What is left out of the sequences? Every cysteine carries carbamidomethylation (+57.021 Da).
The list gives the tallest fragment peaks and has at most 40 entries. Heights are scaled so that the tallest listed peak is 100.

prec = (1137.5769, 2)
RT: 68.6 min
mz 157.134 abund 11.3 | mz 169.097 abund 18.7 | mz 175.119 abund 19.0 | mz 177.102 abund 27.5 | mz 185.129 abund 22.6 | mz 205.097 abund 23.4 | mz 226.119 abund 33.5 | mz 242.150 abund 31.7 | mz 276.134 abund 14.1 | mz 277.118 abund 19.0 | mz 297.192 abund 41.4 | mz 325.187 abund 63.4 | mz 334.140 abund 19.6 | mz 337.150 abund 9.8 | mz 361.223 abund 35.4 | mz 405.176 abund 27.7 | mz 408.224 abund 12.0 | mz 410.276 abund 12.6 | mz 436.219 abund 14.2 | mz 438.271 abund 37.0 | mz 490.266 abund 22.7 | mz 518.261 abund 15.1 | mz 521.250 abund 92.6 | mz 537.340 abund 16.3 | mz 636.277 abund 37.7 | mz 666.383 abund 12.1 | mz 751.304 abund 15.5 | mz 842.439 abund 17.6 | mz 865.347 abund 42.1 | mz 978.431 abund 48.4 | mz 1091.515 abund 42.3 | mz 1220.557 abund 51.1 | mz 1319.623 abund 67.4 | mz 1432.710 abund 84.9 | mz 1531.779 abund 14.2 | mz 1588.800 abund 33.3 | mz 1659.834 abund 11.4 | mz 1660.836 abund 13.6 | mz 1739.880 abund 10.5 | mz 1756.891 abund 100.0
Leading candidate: LAGFEPAGVIVEILNDDGSMAR
Estimated confidence: 99%
Mods: none | Elemental formula: C99H160N26O33S | Theoretical neutral mass: 2273.1362 Da | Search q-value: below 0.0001 | Protein: 3,4-dihydroxy-2-butanone 4-phosphate synthase (ribBA, B6EI98) | Position in protein: 153-174
Assignments:
- 1756.891: y_17
- 521.250: y_5
- 1432.710: y_13
- 1319.623: y_12
- 325.187: internal PAGV
- 1220.557: y_11
- 978.431: y_9
- 1091.515: y_10
- 865.347: y_8
- 636.277: y_6
- 438.271: internal PAGVI
- 226.119: internal PAG
- 1588.800: y_15
- 242.150: b_3
- 405.176: internal AGFE
- 177.102: internal GF-CO
- 205.097: internal GF
- 490.266: a_5
- 185.129: b_2
- 334.140: internal GFE
- 175.119: y_1
- 277.118: internal FE
- 169.097: internal PA
- 842.439: b_9
- 537.340: internal PAGVIV
- 751.304: y_7
- 518.261: b_5
- 1531.779: y_14
- 276.134: internal AGF
- 1660.836: y_16 M+1
- 1659.834: y_16
- 157.134: a_2

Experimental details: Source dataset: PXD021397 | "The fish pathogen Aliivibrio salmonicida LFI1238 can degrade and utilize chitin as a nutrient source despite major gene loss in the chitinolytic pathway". The sample was sourced from Aliivibrio salmonicida LFI1238. Conditions of this sample: strain: LFI1238; medium: minimal medium with 1% beta-chitin as sole carbon source; time: mid-exponential phase. Digestion of the proteins employed trypsin. For these measurements the instrument was Q Exactive and fragmentation was done by HCD.